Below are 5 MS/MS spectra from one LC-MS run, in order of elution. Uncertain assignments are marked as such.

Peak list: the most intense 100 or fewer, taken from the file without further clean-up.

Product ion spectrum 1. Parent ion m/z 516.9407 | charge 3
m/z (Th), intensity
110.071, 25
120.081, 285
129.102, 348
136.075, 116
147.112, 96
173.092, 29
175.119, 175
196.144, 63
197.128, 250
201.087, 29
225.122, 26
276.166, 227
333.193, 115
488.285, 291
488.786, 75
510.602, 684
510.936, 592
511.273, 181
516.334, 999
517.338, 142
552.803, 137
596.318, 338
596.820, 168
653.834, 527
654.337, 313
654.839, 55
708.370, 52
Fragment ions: 175.119 y1 +R, 276.166 y2 +T, 488.285 y8^2, 552.803 y9^2 +E, 596.318 y10^2 +S, 653.834 y11^2 +D, 225.122 b2-NH3, 510.602 precursor-H2O^3, 488.786 y8^2 iso1, 510.936 precursor-H2O^3 iso1, 511.273 precursor-H2O^3 iso2, 596.820 y10^2 iso1, 654.337 y11^2 iso1, 654.839 y11^2 iso2
Sequence: QLDSESITRLETR selected as M+1 (prob. 0.99)
Calculated monoisotopic mass: 1546.7951 Da | Stretches of unproven order: Q1-L2, S6-E11

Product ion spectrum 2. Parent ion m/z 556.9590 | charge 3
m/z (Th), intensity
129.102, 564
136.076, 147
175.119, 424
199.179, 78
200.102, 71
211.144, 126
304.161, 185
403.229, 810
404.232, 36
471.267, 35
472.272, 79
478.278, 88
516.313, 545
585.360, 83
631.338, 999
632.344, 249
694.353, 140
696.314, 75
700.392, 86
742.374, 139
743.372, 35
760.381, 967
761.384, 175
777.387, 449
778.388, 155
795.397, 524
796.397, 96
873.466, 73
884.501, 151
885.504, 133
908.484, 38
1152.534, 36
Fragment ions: 175.119 y1 +R, 304.161 y2 +E, 403.229 y3 +V, 516.313 y4 +I, 631.338 y5 +D, 760.381 y6 +E, 873.466 y7 +L, 478.278 b5, 694.353 b7 +SE, 795.397 b8 +T, 908.484 b9 +L, 742.374 y6-H2O, 777.387 b8-H2O, 129.102 a2, 404.232 y3 iso1, 632.344 y5 iso1, 743.372 y6-H2O iso1, 761.384 y6 iso1, 778.388 b8-H2O iso1, 796.397 b8 iso1
Sequence: VGLHASETLEDIVER selected as M+1 (prob. 0.99)
Calculated monoisotopic mass: 1666.8526 Da | Stretches of unproven order: V1-A5, S6-E7

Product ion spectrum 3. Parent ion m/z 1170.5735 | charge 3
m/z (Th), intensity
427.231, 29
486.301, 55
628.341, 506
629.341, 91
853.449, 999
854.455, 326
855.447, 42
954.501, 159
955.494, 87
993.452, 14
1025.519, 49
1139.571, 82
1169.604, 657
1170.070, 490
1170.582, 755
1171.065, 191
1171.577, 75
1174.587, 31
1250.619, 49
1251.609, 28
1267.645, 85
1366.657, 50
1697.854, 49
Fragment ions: 628.341 y6, 853.449 y9 +PGA, 427.231 y9^2, 954.501 y10 +T, 1025.519 y11 +A, 1139.571 y12 +N, 1267.645 y13 +Q, 1250.619 y13-NH3, 629.341 y6 iso1, 854.455 y9 iso1
Sequence: LVM[Oxidation]SSSTTGEGSDITLSGDSSLVQNATPGAPAQNAK selected as M+2 (prob. 0.60)

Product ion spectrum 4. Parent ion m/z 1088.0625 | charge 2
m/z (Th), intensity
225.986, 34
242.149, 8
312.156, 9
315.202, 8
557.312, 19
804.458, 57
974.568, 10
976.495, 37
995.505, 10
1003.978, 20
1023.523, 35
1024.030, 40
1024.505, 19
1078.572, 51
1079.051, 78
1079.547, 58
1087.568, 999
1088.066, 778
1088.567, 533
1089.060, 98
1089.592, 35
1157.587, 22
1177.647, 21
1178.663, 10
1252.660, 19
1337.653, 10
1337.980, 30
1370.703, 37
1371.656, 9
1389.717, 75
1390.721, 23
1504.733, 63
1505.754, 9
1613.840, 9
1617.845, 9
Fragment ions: 804.458 y7, 976.495 y9 +GD, 1252.660 y11 +YL, 1389.717 y12 +H, 1504.733 y13 +D, 1617.845 y14 +I, 995.505 y17^2 +LQM, 557.312 b5, 1370.703 b12, 1078.572 precursor-H2O^2, 1079.051 precursor-NH3^2, 1087.568 precursor^2, 242.149 int. LQ, 1079.547 precursor-NH3^2 iso1, 1088.066 precursor^2 iso1, 1088.567 precursor^2 iso2, 1089.060 precursor^2 iso3, 1390.721 y12 iso1
Sequence: LALQMIDHYLGDTLRETGK selected as M+1 (prob. 0.45); IALQMIDHYLGDTLRETGK selected as M+1 (prob. 0.45)

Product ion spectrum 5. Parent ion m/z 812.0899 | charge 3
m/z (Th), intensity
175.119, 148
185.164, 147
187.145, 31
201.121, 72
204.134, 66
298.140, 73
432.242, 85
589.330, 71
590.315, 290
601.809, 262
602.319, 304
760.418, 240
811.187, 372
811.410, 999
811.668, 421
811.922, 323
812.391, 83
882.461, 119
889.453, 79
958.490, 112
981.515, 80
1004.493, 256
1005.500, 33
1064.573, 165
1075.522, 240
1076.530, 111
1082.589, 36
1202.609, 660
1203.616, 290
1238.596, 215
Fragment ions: 204.134 y2 +GK, 432.242 y4 +DL, 590.315 y6 +SA, 760.418 y8 +GL, 889.453 y9 +E, 1004.493 y10 +D, 1075.522 y11 +A, 1238.596 y12 +Y, 882.461 b9, 981.515 b10 +V, 1082.589 b11 +T, 1064.573 b11-H2O, 185.164 a2, 201.121 int. VT, 1005.500 y10 iso1, 1076.530 y11 iso1
Sequence: VIGGNLQAEVTLYADEGLSADLGK selected as M+1 (prob. 0.90)
Calculated monoisotopic mass: 2432.2435 Da | Stretches of unproven order: V1-E9, G17-L18, S19-A20, D21-L22, G23-K24

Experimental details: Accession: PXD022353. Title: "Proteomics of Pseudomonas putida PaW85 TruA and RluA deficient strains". Source organism: Pseudomonas putida KT2440. Sample details: strain: PaW85 (KT2440 isogenic); material: whole cells; genotype: rluA deletion; medium: M9 glucose + casamino acids; time: mid-log phase. Proteins were proteolysed with trypsin. Source instrument: LTQ Orbitrap XL.